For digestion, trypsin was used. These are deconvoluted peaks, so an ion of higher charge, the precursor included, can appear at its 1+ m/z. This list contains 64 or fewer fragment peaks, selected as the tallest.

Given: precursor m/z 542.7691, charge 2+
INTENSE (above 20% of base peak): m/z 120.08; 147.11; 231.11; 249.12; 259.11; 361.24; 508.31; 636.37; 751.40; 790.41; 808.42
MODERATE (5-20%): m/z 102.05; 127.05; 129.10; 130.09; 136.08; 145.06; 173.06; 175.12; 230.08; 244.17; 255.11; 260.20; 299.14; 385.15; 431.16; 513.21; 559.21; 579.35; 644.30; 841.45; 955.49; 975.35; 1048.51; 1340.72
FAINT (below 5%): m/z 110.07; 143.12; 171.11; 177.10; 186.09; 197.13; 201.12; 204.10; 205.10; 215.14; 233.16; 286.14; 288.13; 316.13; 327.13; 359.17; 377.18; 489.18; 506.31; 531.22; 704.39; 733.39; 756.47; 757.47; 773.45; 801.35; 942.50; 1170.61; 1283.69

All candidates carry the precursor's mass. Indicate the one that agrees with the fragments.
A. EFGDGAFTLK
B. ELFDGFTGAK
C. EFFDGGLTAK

Choose A, EFGDGAFTLK. A count of matched b and y ions gives 9 for A, 2 for B and 3 for C.

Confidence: confident, 99%
Fragment ions:
147.11  y1 +K
260.20  y2 +L
361.24  y3 +T
508.31  y4 +F
579.35  y5 +A
636.37  y6 +G
751.40  y7 +D
808.42  y8 +G
955.49  y9 +F
129.10  y1-H2O
130.09  y1-NH3
733.39  y7-H2O
790.41  y8-H2O
259.11  b2-H2O
316.13  b3-H2O
431.16  b4-H2O
559.21  b6-H2O
102.05  a1
249.12  a2
145.06  int. GD-CO
173.06  int. GD
177.10  int. FG-CO
197.13  int. TL-H2O
205.10  int. FG
215.14  int. TL
230.08  int. GDG
377.18  int. GAFT
120.08  imm F